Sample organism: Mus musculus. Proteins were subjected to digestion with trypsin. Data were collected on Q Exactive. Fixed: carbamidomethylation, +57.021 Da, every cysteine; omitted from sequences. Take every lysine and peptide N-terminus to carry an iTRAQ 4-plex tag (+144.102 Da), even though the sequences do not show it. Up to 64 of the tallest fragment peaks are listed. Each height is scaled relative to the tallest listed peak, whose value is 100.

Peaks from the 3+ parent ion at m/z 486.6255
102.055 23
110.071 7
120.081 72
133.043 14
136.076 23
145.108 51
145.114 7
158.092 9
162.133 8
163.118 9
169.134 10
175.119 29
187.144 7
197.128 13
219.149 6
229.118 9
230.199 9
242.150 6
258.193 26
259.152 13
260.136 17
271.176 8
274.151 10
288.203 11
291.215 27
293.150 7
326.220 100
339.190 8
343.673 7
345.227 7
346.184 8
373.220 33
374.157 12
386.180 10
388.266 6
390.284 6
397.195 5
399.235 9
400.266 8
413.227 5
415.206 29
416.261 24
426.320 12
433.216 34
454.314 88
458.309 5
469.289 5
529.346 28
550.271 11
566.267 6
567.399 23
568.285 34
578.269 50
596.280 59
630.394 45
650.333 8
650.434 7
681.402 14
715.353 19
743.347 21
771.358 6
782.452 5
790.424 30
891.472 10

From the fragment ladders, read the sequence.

The neutral mass calculated from the precursor m/z 486.6255 and charge 3+ is 1456.855 Da.

Reading the y ions from the C-terminus, with water plus a proton (19.018) as the start:
y1 175.119: +156.101 = R
y2 288.203: +113.084 = L/I
y3 416.261: +128.058 = Q
y4 529.346: +113.085 = L/I
y5 630.394: +101.048 = T
y6 790.424: +160.030 = C(+57.02)
y7 891.472: +101.048 = T
The last y ion falls 566.39 short of MH+, which corresponds to an unassigned stretch

b ions in order from the N-terminus, measured from a proton (1.007):
b1 258.193: +257.186 = L/I with the terminal +144.10
b3 454.314: +196.121 = tentatively P + V, order unknown
b4 567.399: +113.085 = L/I

Together the steps give L<gap 196.121>LTCTLQLR, with each open stretch written as its mass. L stands for leucine or isoleucine, which have the same mass.

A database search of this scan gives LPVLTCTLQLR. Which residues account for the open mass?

196.121 = PV (calculated 196.121)
Whole peptide: calculated 1456.856 Da, measured 1456.855.

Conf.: near certain
Ion assignments: 175.119 is y1 | 288.203 is y2 | 416.261 is y3 | 529.346 is y4 | 630.394 is y5 | 790.424 is y6 | 891.472 is y7 | 258.193 is b1 | 454.314 is b3 | 567.399 is b4 | 158.092 is y1-NH3 | 271.176 is y2-NH3 | 399.235 is y3-NH3 | 650.434 is b5-H2O | 230.199 is a1 | 426.320 is a3 | 133.043 is imm. C(cam) | 145.108 is cleaved tag